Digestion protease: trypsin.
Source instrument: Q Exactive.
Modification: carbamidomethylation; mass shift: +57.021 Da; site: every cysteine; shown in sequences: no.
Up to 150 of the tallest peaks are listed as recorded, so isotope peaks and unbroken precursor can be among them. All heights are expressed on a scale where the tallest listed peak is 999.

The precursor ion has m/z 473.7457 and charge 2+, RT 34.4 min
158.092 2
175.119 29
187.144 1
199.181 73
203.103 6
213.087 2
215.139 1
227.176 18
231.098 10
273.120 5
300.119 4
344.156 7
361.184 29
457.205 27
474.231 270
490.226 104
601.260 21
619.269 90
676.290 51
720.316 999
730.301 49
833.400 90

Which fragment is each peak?
158.092 = y1-NH3, 175.119 = y1, 187.144 = IT-CO internal, 199.181 = a2, 203.103 = TE-CO internal, 213.087 = TE-H2O internal, 215.139 = IT internal, 227.176 = b2, 231.098 = TE internal, 273.120 = y2-NH3, 344.156 = y3-NH3, 361.184 = y3, 490.226 = y4, 601.260 = y5-H2O, 619.269 = y5, 720.316 = y6, 833.400 = y7

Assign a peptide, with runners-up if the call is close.
1. LITEEAN(+0.98)R [near certain, 98%]